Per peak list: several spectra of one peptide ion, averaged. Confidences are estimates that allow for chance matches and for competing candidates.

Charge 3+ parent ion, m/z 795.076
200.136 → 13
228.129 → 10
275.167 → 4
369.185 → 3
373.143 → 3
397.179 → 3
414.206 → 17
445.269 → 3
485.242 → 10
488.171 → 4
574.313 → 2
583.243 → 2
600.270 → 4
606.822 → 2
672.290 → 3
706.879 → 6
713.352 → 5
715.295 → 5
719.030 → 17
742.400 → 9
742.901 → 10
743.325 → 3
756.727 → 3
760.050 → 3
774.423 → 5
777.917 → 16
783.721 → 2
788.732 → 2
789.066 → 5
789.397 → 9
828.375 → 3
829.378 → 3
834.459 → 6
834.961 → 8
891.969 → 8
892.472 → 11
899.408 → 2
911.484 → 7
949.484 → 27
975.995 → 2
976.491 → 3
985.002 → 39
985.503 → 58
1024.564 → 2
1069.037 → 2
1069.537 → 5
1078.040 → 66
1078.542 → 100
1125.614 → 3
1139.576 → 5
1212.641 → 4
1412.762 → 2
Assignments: 275.167 is y3, 445.269 is y5, 574.313 is y6, 774.423 is y8, 911.484 is y9, 1024.564 is y10, 1125.614 is y11, 1212.641 is y12, 606.822 is y12^2+, 1412.762 is y14, 706.879 is y14^2+, 742.400 is y15^2+, 777.917 is y16^2+, 834.459 is y17^2+, 891.969 is y18^2+, 949.484 is y19^2+, 985.002 is y20^2+, 1078.040 is y21^2+, 719.030 is y21^3+, 756.727 is y22^3+, 975.995 is y20-H2O^2+, 976.491 is y20-NH3^2+, 1069.037 is y21-H2O^2+, 1069.537 is y21-NH3^2+, 397.179 is b3-H2O, 583.243 is b5-H2O, 789.066 is precursor-H2O^3+, 789.397 is precursor-NH3^3+, 228.129 is internal VAG, 373.143 is internal WAD, 488.171 is internal WADD, 742.901 is y15^2+ isotope, 834.961 is y17^2+ isotope, 892.472 is y18^2+ isotope, 985.503 is y20^2+ isotope, 1078.542 is y21^2+ isotope
First choice: N(+0.98)IWADDLAASLSTLHSLEAVAGK (99%)
PTMs: deamidation on N1 | Elemental formula: C105H167N27O36 | Share of listed intensity explained: 85% | Order taken from the database: S10-L11, S16-L17, A19-V20, A21-K23

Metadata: The specimen is from Zea mays. The fragments were produced by CID.